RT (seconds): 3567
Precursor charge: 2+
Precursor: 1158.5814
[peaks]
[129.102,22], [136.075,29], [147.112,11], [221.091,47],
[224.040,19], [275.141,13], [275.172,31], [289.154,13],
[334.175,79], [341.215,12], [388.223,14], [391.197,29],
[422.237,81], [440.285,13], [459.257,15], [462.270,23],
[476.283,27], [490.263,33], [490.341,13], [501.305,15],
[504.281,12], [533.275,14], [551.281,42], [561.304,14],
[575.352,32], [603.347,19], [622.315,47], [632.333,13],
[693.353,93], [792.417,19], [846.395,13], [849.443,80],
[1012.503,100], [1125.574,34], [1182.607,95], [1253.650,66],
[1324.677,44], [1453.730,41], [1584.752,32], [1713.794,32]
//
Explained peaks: 147.112 is y_1, 275.172 is y_3, 422.237 is y_4, 551.281 is y_5, 622.315 is y_6, 693.353 is y_7, 792.417 is y_8, 849.443 is y_9, 1012.503 is y_10, 1125.574 is y_11, 1182.607 is y_12, 1253.650 is y_13, 1324.677 is y_14, 1453.730 is y_15, 1584.752 is y_16, 1713.794 is y_17, 221.091 is b_2, 334.175 is b_3, 504.281 is b_5, 603.347 is b_6, 129.102 is y_1-H2O, 533.275 is y_5-H2O, 476.283 is a_5, 575.352 is a_6, 341.215 is internal-GILG, 391.197 is internal-GIYG, 136.075 is imm. Y
Interpretation: YGILGVEMEAAGIYGVAAEFGAK
Certainty: very strong, 99%
PTMs: none; Formula: C106H162N24O32S; Intensity explained: 85%; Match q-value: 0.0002; Measured neutral mass: 2315.148 Da; Order not shown by the fragments: Y1-G2, L4-G5, G21-A22

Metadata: Digest: trypsin. MS/MS acquired on Q Exactive HF.